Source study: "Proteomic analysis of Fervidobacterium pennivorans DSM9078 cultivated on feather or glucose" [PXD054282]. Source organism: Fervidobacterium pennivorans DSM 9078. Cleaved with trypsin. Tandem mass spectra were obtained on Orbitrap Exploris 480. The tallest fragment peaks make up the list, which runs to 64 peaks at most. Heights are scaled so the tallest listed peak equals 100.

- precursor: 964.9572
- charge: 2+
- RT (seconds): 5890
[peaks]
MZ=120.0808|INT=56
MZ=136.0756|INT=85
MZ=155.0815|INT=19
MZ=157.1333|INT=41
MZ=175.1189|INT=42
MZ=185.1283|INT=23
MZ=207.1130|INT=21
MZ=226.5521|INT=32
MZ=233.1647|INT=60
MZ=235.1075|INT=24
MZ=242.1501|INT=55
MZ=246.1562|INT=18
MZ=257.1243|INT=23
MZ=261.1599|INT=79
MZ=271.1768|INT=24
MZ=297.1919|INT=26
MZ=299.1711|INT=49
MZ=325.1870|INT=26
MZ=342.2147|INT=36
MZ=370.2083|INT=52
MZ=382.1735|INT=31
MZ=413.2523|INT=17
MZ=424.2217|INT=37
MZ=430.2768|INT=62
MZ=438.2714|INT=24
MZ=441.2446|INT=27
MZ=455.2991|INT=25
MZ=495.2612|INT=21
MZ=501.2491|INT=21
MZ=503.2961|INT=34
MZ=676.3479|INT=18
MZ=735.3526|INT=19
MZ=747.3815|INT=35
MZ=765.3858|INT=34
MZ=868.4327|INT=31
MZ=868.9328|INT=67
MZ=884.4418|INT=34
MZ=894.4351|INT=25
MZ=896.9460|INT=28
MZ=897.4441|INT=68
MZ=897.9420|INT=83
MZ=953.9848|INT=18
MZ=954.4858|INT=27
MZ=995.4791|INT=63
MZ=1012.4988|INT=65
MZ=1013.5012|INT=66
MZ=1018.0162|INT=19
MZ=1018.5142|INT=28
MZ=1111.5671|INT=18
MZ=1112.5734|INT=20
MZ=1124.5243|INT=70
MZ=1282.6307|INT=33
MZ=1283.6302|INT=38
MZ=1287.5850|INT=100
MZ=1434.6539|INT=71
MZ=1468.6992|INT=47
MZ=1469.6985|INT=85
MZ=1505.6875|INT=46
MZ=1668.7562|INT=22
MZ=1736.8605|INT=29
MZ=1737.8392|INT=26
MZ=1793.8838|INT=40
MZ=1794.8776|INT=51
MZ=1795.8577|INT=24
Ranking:
- LFYAFYETEFDQLSR (confidence 99%)
Mods: none; Monoisotopic mass: 1927.8992 Da; Share of listed intensity explained: 36%; Protein: Haloacid dehalogenase superfamily enzyme, subfamily IA (Ferpe_1447, H9UDC3); Order taken from the database: L1-F2, F10-D11, Q12-S14
Peak assignments: immonium F at 120.0808, immonium Y at 136.0756, y1 at 175.1189, a2 at 233.1647, b2 at 261.1599, internal FYA at 382.1735, b3 at 424.2217, b4 at 495.2612, y4 at 503.2961, y6-H2O at 747.3815, y6 at 765.3858, y7 at 894.4351, y8 at 995.4791, y9 at 1124.5243, y10 at 1287.5850, y11 at 1434.6539, y12 at 1505.6875, y13 at 1668.7562
Looks chimeric with: AIGAGLAMGIGAIGPGIGEGNVGAHAMDAIAR, charge 3, m/z 963.50; its peaks: b2 at 185.1283, b3 at 242.1501, y2 at 246.1562, b5 at 370.2083, y4 at 430.2768, y6 at 676.3479, y8 at 884.4418, y10 at 1012.4988, y11 at 1111.5671, y13 at 1282.6307, y15 at 1468.6992